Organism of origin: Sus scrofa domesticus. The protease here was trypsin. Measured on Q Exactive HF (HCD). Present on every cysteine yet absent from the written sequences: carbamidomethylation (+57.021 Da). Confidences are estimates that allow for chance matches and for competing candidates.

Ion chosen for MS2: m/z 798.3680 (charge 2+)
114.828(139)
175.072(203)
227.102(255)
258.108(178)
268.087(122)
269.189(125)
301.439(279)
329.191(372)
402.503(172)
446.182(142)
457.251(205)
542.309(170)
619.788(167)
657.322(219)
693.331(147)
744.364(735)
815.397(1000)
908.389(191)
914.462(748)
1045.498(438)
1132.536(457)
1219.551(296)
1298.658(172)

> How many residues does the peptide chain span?
Residues: 16.

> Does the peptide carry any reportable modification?
No.

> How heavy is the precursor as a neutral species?
The neutral mass is 1594.721 Da, from (m/z − 1.00728) × 2.

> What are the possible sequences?
SSTTSSMVASAEQPGR
Estimated probability: 0.99

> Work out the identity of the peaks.
815.397 = y8+; 914.462 = y9+; 744.364 = y7+; 1132.536 = y11+; 1045.498 = y10+; 329.191 = y3+; 1219.551 = y12+; 657.322 = y6+; 457.251 = y4+; 175.072 = b2+; 258.108 = b3-H2O+; 446.182 = b5-H2O+

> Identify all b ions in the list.
b2.

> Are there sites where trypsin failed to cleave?
No, none.

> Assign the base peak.
The signal at m/z 815.397 corresponds to y8+, namely the last 8 residues (ASAEQPGR), charge 1+.

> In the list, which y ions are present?
y3, y4, y6, y7, y8, y9, y10, y11 and y12.